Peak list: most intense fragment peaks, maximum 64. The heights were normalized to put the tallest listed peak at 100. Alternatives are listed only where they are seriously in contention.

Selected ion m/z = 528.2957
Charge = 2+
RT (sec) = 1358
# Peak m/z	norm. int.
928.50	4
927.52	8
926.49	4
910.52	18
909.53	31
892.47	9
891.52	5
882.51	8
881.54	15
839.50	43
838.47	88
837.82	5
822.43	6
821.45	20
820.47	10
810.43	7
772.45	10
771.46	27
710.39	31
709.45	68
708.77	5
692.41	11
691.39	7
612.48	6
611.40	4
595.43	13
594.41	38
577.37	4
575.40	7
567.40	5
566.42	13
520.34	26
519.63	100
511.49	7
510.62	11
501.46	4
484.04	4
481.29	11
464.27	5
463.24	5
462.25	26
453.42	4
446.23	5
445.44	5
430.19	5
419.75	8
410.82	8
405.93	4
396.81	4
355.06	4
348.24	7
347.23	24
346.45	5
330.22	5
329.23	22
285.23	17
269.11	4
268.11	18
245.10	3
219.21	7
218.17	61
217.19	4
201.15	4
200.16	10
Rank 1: QRPVIN(deam)EAK
Estimated probability: 0.99
Molecular formula: C45H78N14O15 | Calculated monoisotopic mass: 1054.5771 Da | Precursor mass error: -0.2 ppm | Share of listed intensity explained: 80% | Bonds covered: 7 of 8 | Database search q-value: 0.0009 | Observed mass: 1054.577 Da | Order taken from the database: P3-V4
Peak assignments:
mz,ion
200.16,y2-H2O
218.17,y2
268.11,b2-NH3
285.23,b2
329.23,y3-H2O
347.23,y3
419.75,b7^2+
462.25,y4
481.29,b4
519.63,precursor-H2O^2+
566.42,a5
575.40,y5
577.37,b5-NH3
594.41,b5
595.43,b5 M+1
691.39,b6-H2O
692.41,b6-NH3
709.45,b6
710.39,b6 M+1
771.46,y7
772.45,y7 M+1
810.43,a7
820.47,b7-H2O
821.45,b7-NH3
822.43,b7-NH3 M+1
838.47,b7
839.50,b7 M+1
881.54,a8
891.52,b8-H2O
892.47,b8-NH3
909.53,b8
927.52,y8
928.50,y8 M+1

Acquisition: The sample: organism: enrichment culture (Acetobacterium wieringae and Comamonas sp.); material: cells; medium: H2/bicarbonate minimal medium; treatment: isoprene; time: 10 days. Digestion was done with trypsin. The measurements used Orbitrap Fusion Lumos as the mass spectrometer and HCD for fragmentation. Low-resolution MS/MS; allow 0.5 m/z on fragment masses.